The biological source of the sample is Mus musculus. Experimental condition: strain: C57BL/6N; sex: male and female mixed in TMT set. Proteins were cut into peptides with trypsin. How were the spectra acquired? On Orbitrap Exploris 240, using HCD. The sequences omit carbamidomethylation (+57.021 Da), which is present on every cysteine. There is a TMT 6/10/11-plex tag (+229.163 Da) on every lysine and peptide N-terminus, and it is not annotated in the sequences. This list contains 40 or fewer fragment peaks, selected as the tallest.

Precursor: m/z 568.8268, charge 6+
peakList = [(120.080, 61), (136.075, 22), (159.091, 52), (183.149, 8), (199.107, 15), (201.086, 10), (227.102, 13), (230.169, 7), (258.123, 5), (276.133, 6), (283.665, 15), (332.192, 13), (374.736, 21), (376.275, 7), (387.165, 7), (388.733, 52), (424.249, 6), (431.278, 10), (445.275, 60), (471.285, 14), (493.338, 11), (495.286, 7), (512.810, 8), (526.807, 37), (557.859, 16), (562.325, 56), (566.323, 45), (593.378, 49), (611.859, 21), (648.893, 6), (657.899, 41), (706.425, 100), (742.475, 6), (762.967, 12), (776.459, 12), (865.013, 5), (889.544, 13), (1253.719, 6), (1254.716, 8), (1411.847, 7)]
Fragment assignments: 376.275 y1 +K, 493.338 y6(2+), 557.859 y7(2+) +E, 593.378 y8(2+) +A, 657.899 y9(2+) +E, 1411.847 y10 +P, 706.425 y10(2+), 471.285 y10(3+), 762.967 y11(2+) +L, 865.013 y13(2+) +GF, 424.249 b2 +GH, 495.286 b3 +A, 566.323 b4 +A, 283.665 b4(2+), 332.192 b5(2+) +P, 776.459 b6 +I, 388.733 b6(2+), 889.544 b7 +L, 445.275 b7(2+), 526.807 b8(2+) +Y, 562.325 b9(2+) +A, 611.859 b10(2+) +V, 742.475 y4-17, 648.893 y9-18(2+), 199.107 PE-28 internal, 201.086 AE internal, 227.102 PE internal, 258.123 WA internal, 276.133 AGF internal, 387.165 WAE internal, 120.080 Imm-F, 136.075 Imm-Y, 159.091 Imm-W, 230.169 cleaved tag
Proposed sequence: GHAAPILYAVWAEAGFLPEAELLNLRK (99%)
Monoisotopic mass: 3406.9171 Da
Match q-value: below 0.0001
Source protein: Transketolase (Tkt, P40142)
Location: 76-102
Observed mass: 3406.917 Da
Residues the ladder does not order: G1-H2, W11-A14, G15-F16, L22-R26